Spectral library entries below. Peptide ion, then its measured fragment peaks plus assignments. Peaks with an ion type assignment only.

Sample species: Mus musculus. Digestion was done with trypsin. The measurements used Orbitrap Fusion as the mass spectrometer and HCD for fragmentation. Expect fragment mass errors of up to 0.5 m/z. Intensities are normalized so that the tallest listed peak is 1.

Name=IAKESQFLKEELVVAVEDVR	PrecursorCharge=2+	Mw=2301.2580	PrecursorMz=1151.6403
#mz,RA,Annotation
175.1,0.21,y1
274.3,0.68,y2
442.2,0.25,b4
518.3,0.21,y4
688.4,0.30,y6
787.6,0.29,y7
889.5,0.49,a8
917.6,0.29,b8
999.7,0.27,y9
1142.9,1.00,precursor-H2O^2+
1257.7,0.36,y11
1303.7,0.18,b11
1385.8,0.30,y12
Confidence: high